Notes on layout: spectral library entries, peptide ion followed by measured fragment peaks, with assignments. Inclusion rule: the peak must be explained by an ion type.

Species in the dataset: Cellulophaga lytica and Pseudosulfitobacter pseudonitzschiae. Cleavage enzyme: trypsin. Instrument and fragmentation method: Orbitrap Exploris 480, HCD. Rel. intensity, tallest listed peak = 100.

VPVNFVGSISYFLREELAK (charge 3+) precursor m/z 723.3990
120.081;16(immonium F) 129.102;31(y1-H2O) 136.076;12(immonium Y) 147.113;23(y1) 169.133;56(a2)
197.129;56(b2) 218.151;16(y2) 259.093;12(internal EE) 311.172;19(internal PVN) 361.188;17(internal VNF)
458.238;14(internal PVNF) 557.310;15(b5) 690.373;73(y18+++) 756.909;69(y13++) 806.439;47(y14++)
806.947;54(y14++ 13C) 879.978;37(y15++) 919.475;10(b16++) 928.478;10(y16-NH3++) 937.000;63(y16++)
937.498;100(y16++ 13C) 986.526;40(y17++) 1035.071;12(y18++) 1168.642;10(y9) 1255.676;22(y10)
Confidence: high, 99%

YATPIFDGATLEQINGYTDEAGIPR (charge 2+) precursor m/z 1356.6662
183.149;25(internal PI-CO) 211.144;20(internal PI) 235.108;16(b2) 272.172;100(y2) 336.156;15(b3)
358.213;15(internal PIF) 442.277;30(y4) 473.240;55(internal PIFD) 513.315;24(y5) 546.293;15(b5)
601.299;17(internal PIFDGA) 642.358;34(y6) 675.350;12(b6-H2O) 693.360;11(b6) 757.384;18(y7)
858.433;38(y8) 918.437;11(b9-H2O) 936.449;12(b9) 1019.485;11(b10-H2O) 1021.497;14(y9)
1078.517;45(y10) 1180.583;18(y22-NH3++) 1189.088;30(y22++) 1192.560;87(y11) 1231.108;11(y23-NH3++)
1305.645;40(y12) 1416.681;10(y13-NH3) 1433.705;40(y13) 1562.746;46(y14) 1675.837;23(y15)
1776.889;26(y16) 1904.940;14(y18)
Confidence: high, 99%

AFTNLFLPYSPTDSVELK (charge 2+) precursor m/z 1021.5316
120.081;3(immonium F) 191.118;3(a2) 216.098;5(internal TN) 219.113;5(b2) 329.182;6(internal TNL)
375.202;5(internal NLF) 416.193;5(b4-H2O) 476.250;5(internal FTNL) 519.294;6(a5) 529.276;5(b5-H2O)
530.263;8(b5-NH3) 547.288;16(b5) 575.341;8(y5) 666.362;3(a6) 676.347;5(b6-H2O)
677.333;9(b6-NH3) 694.357;10(b6) 789.428;4(b7-H2O) 790.418;8(b7-NH3) 807.441;7(b7)
888.468;15(y8) 975.502;10(y9) 1138.562;4(y10) 1217.609;4(y11-H2O) 1235.616;100(y11)
1348.703;22(y12) 1495.772;12(y13)
Confidence: high, 99%

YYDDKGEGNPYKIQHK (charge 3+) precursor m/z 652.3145
110.071;7(immonium H) 129.102;35(y1-H2O) 130.086;9(y1-NH3) 136.076;100(immonium Y) 147.113;20(y1)
266.161;8(y2-H2O) 284.172;14(y2) 299.139;56(a2) 327.132;8(b2) 457.266;26(y7++)
525.315;15(y4) 597.961;19(y15+++) 635.831;14(y11++) 646.316;13(parent-H2O+++) 646.645;28(parent-NH3+++)
699.882;12(y12++) 757.393;16(y13++) 805.898;14(y14-H2O++) 806.401;16(y14-NH3++) 814.907;47(y14++)
896.436;22(y15++) 913.529;22(y7) 1042.415;18(b9)
Confidence: high, 99%

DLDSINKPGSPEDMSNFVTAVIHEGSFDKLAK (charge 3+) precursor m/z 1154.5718
129.102;13(y1-H2O) 201.123;8(a2) 218.150;9(y2) 243.145;19(internal NK) 344.144;9(b3)
413.167;22(b4-H2O) 431.177;25(b4) 459.329;16(y4) 526.251;23(b5-H2O) 544.262;12(b5)
566.294;17(y10++) 622.836;8(y11++) 658.305;10(b6) 758.414;12(y14++) 769.380;8(b7-NH3)
786.400;11(b7) 865.478;19(y8) 924.410;19(b17++) 994.520;17(y9) 1027.504;12(b10)
1040.191;12(y29+++) 1047.543;8(y19++) 1131.578;36(y10) 1148.565;15(parent-H2O+++) 1148.898;48(parent-NH3+++)
1218.101;17(y22++) 1244.667;24(y11) 1299.104;8(b24++) 1330.149;13(y25-NH3++) 1338.658;100(y25++)
1343.723;10(y12) 1414.771;8(y13) 1459.725;9(y27++) 1515.817;14(y14)
Confidence: high, 99%

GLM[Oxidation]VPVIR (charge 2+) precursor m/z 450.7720
143.118;31(a2) 171.113;12(b2) 175.119;9(y1) 197.129;3(internal VP) 219.116;17(internal M[Oxidation]V-CO)
242.666;4(y4++) 247.112;5(internal M[Oxidation]V) 254.151;3(b3-CH4SO) 271.177;2(y2-NH3) 318.148;26(b3)
333.718;6(y6-CH4SO++) 365.715;2(y6++) 387.272;2(y3) 418.772;10(parent-CH4SO++) 467.298;5(y4-NH3)
484.324;100(y4) 566.368;1(y5-NH3) 583.393;39(y5) 666.432;19(y6-CH4SO) 730.429;28(y6)
Confidence: high, 99%